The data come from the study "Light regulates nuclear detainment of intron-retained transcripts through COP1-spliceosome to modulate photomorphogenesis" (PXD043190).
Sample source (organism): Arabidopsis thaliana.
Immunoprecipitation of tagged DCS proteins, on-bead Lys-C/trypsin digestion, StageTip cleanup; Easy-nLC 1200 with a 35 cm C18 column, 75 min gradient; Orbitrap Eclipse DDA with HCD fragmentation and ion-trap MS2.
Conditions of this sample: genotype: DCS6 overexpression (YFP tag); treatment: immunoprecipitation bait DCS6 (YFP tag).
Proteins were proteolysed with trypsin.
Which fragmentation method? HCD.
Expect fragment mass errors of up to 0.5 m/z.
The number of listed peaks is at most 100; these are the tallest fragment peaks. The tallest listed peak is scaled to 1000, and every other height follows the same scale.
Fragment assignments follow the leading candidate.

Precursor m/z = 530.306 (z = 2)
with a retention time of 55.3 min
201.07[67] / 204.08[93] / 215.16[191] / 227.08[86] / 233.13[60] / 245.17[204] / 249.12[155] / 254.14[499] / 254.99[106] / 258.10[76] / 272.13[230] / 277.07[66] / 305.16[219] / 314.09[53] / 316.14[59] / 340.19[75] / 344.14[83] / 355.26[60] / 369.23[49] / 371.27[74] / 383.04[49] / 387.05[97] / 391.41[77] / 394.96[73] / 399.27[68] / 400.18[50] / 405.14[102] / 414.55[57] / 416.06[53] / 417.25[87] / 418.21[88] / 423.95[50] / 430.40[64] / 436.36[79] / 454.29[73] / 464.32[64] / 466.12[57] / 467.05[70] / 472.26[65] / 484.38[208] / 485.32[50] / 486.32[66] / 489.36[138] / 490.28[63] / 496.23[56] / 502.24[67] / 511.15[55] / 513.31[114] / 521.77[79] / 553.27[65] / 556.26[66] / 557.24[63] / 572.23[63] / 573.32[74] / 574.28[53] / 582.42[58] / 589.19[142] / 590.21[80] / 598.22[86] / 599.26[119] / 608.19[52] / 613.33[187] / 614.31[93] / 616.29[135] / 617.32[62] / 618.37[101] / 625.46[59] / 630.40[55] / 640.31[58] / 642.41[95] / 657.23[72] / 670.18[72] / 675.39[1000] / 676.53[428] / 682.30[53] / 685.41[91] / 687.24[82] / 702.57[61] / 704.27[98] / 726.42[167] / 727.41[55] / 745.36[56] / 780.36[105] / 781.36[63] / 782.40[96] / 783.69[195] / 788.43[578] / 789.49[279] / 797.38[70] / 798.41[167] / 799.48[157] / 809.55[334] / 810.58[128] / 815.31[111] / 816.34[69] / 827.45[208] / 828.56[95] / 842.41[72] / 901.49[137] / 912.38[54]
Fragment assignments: 204.08 y(2); 245.17 y(5) 2+; 254.14 b(3)-H2O; 272.13 b(3); 305.16 y(3); 418.21 y(4); 472.26 y(5)-NH3; 489.36 y(5); 553.27 b(6)-H2O; 618.37 y(6); 642.41 b(7); 675.39 y(7); 676.53 y(7) isotope; 788.43 y(8); 789.49 y(8) isotope; 901.49 y(9)
Shortlist:
1) ASLLGEALTGK: 99%
Formula: C46H82N12O16 | Calculated mass: 1058.5972 Da | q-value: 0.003 | Precursor neutral mass: 1058.597 Da | Termini: one end was not made by the enzyme